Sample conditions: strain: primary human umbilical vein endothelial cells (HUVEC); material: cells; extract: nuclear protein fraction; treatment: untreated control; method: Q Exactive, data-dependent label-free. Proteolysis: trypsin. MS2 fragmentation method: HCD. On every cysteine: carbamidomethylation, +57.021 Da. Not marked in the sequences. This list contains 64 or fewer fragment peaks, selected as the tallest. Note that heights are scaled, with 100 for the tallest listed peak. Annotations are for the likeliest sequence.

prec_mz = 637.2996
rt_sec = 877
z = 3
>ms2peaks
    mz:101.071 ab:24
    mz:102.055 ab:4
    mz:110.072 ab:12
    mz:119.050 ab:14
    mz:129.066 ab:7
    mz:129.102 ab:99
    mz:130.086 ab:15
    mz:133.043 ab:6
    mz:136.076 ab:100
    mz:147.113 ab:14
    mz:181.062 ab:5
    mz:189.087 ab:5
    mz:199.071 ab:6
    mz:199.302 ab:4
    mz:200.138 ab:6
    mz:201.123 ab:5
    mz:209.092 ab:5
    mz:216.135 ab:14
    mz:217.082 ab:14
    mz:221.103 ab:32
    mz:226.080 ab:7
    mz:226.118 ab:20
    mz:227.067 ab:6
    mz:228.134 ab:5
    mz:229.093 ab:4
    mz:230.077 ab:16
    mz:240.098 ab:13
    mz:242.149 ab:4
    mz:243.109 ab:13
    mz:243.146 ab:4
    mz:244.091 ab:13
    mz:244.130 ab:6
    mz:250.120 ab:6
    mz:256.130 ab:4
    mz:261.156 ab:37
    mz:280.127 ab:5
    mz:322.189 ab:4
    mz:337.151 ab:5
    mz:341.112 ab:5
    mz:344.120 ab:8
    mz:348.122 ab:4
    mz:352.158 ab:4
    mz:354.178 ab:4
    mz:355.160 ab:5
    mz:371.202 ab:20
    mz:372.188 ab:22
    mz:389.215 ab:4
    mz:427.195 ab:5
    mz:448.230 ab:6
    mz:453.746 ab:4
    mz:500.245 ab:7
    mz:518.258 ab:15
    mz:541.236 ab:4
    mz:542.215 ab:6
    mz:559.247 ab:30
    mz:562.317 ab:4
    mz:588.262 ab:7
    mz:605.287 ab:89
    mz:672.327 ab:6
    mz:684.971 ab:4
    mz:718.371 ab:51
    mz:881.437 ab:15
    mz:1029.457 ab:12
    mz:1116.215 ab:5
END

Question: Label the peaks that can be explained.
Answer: 101.071 imm(Q); 102.055 imm(E); 129.102 y1-H2O+; 130.086 y1-NH3+; 136.076 imm(Y); 147.113 y1+; 189.087 int SE-CO; 199.071 int SE-H2O; 201.123 int LS; 216.135 b2+; 217.082 int SE; 229.093 int NN; 230.077 int ND; 242.149 int LQ; 243.109 int QN; 243.146 y2-H2O+; 244.091 int QD; 244.130 y2-NH3+; 261.156 y2+; 280.127 b5++; 344.120 int NND; 371.202 y3-H2O+; 372.188 y3-NH3+; 389.215 y3+; 427.195 b4-NH3+; 500.245 y4-H2O+; 518.258 y4+; 541.236 b5-H2O+; 542.215 b5-NH3+; 559.247 b5+; 588.262 y5-NH3+; 605.287 y5+; 672.327 b6+; 718.371 y6+; 881.437 y7+; 1029.457 b9+

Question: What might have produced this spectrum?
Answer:
1) SKNNDLQDNYLSEQNK	0.99

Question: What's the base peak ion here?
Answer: Identity of m/z 136.076: imm(Y) - the immonium ion of tyrosine.

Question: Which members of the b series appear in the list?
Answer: b2, b5, b6 and b9.

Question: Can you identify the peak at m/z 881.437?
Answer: The peak at m/z 881.437 comes from y7+, that is, the last 7 residues (YLSEQNK), charge 1+.

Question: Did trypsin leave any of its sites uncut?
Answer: 1, on the C-terminal side of K2.